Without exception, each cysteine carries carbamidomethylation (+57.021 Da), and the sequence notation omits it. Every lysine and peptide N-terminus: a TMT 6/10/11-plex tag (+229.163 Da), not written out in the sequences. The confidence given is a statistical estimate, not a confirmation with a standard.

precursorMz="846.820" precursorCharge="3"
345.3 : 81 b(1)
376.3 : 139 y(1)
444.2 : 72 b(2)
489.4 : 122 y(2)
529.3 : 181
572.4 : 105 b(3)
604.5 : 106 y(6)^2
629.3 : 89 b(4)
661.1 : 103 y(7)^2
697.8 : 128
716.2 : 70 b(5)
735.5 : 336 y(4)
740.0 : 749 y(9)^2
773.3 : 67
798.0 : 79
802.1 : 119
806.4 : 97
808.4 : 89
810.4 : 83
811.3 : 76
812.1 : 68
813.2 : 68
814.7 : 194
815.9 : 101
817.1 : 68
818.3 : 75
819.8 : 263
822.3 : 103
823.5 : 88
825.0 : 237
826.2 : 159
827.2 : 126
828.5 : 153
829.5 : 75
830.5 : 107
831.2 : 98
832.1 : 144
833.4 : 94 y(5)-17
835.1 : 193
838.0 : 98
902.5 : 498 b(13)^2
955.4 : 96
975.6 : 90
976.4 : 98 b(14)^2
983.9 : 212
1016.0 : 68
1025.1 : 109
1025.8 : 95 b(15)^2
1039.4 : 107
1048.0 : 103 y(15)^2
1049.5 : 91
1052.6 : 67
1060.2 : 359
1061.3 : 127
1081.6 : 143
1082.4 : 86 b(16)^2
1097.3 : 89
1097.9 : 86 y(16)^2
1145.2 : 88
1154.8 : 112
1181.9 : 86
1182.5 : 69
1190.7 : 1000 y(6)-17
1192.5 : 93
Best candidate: DVQGSTQDSAIKDFVLK (confident, 99%)
PTMs: only the fixed ones | Calculated monoisotopic mass: 2537.4310 Da | Bond coverage: 12 of 16 | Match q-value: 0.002 | Precursor neutral mass: 2537.438 Da | Specificity: one end was not made by the enzyme | Residues whose order the peaks leave open: T6-D8, S9-A10, K12-D13

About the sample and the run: Taxonomy: Homo sapiens. The sample: run type: fraction series; material: hiPSC-derived pancreatic endocrine cells and adult pancreatic islets (mixed in TMT pool); extract: basic pH reversed-phase peptide fraction. Protein cleavage by trypsin. Setup: Orbitrap Fusion, CID. Fragment m/z values are accurate only to about 0.5.